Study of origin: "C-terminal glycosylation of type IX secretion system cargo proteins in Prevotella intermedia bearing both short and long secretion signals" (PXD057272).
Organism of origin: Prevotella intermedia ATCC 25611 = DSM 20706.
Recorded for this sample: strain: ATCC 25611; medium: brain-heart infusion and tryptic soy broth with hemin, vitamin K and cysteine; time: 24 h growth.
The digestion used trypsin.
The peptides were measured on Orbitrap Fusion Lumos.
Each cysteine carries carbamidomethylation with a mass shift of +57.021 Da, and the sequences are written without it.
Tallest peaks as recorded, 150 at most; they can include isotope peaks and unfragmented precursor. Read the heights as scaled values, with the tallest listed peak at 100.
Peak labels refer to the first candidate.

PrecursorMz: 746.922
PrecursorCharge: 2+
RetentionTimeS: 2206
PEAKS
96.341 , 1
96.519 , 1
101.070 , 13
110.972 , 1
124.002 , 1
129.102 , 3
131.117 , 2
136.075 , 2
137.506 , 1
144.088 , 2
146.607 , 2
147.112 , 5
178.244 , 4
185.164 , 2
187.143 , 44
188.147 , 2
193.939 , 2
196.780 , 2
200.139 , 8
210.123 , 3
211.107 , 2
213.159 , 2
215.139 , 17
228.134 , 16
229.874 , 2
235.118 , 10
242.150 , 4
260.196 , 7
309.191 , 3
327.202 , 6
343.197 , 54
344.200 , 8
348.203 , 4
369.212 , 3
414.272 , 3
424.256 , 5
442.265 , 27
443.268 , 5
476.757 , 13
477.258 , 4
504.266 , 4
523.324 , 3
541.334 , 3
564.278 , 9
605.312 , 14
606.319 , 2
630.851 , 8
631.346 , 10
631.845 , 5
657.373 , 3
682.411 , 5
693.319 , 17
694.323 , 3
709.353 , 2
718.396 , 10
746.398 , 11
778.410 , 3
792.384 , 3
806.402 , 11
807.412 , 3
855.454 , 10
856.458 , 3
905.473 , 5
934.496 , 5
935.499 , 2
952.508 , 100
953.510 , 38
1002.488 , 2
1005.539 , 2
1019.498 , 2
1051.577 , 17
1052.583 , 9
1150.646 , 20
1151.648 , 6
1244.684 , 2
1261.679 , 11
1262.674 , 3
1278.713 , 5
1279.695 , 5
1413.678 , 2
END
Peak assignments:
m/z 147.11: y1
m/z 260.20: y2
m/z 504.27: y4
m/z 605.31: y5
m/z 718.40: y6
m/z 855.45: y7
m/z 952.51: y8
m/z 476.76: y8++
m/z 1051.58: y9
m/z 1150.65: y10
m/z 1278.71: y11
m/z 215.14: b2
m/z 343.20: b3
m/z 442.27: b4
m/z 541.33: b5
m/z 129.10: y1-H2O
m/z 934.50: y8-H2O
m/z 1261.68: y11-NH3
m/z 630.85: y11-H2O++
m/z 631.35: y11-NH3++
m/z 424.26: b4-H2O
m/z 523.32: b5-H2O
m/z 187.14: a2
m/z 414.27: a4
m/z 200.14: internal QV-CO
m/z 228.13: internal QV
m/z 235.12: internal PH
m/z 242.15: internal IQ
m/z 327.20: internal QVV
m/z 348.20: internal PHI
m/z 564.28: internal PHITD
m/z 693.32: internal PHITDE
m/z 101.07: imm. Q
m/z 188.15: a2 M+1
m/z 344.20: b3 M+1
m/z 443.27: b4 M+1
m/z 477.26: y8++ M+1
m/z 606.32: y5 M+1
m/z 631.85: y11-NH3++ M+1
m/z 694.32: internal PHITDE M+1
m/z 856.46: y7 M+1
m/z 935.50: y8-H2O M+1
m/z 953.51: y8 M+1
m/z 1052.58: y9 M+1
m/z 1151.65: y10 M+1
m/z 1262.67: y11-NH3 M+1
Possible identities: {"TIQVVPHITDEIK": "99%"}
PTMs: none | Molecular formula: C67H113N17O21 | Monoisotopic mass: 1491.8297 Da | Matched intensity: 85% | Bonds covered: 10 of 12 | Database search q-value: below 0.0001 | From protein: CTP synthase (pyrG, A0A2A6EDT4) | Position in protein: 113-125